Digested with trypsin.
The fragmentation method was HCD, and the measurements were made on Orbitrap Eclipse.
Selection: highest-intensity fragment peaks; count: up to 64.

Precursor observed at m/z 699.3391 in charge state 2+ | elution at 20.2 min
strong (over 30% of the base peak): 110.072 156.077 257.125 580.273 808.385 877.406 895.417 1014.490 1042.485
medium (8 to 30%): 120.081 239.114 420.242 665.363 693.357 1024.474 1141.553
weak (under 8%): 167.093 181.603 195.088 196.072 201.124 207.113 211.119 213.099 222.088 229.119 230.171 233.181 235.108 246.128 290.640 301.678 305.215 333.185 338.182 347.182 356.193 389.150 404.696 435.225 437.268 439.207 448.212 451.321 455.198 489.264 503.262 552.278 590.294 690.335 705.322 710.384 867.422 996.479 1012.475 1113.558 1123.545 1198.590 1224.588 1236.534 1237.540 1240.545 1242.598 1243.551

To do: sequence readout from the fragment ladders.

The uncharged mass of the precursor at m/z 699.3391 (2+) is 1396.664 Da.

The y-ion series, read from the C-terminus, with a start of 19.018 (water plus a proton):
y1 156.077: +137.059 = H
y2 257.125: +101.048 = T
y3 356.193: +99.068 = V
y4 503.262: +147.069 = F
y5 590.294: +87.032 = S
y6 705.322: +115.028 = D
Difference between MH+ and the last y ion: 692.35 = a gap of unknown composition

The b ions, taken from the N-terminus, build up from a proton (1.007):
b1 420.242: +419.235 = D with the terminal +304.21
b2 580.273: +160.031 = C(+57.02)
b3 693.357: +113.084 = L/I
b4 808.385: +115.028 = D
b5 895.417: +87.032 = S
b6 1042.485: +147.068 = F
b7 1141.553: +99.068 = V
b8 1242.598: +101.045 = T
Last b ion to MH+ minus water: 137.06 = H

The assignment is (tmtpro)-DC(cam)IDSFVTH, and calculation gives its mass as 1396.662 Da. These steps cannot tell L from I.

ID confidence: 0.99
Assigned peaks: 110.072 = imm(H), 120.081 = imm(F), 156.077 = y1, 201.124 = internal-VT, 207.113 = internal-SF-CO, 229.119 = internal-ID, 235.108 = internal-SF, 239.114 = y2-H2O, 257.125 = y2, 305.215 = intact tag, 338.182 = y3-H2O, 356.193 = y3, 389.150 = internal-C(cam)ID, 420.242 = b1, 435.225 = internal-SFVT, 503.262 = y4, 552.278 = a2, 580.273 = b2, 590.294 = y5, 665.363 = a3, 690.335 = p-H2O++, 693.357 = b3, 705.322 = y6, 808.385 = b4, 867.422 = a5, 877.406 = b5-H2O, 895.417 = b5, 1014.490 = a6, 1024.474 = b6-H2O, 1042.485 = b6, 1113.558 = a7, 1123.545 = b7-H2O, 1141.553 = b7, 1224.588 = b8-H2O, 1242.598 = b8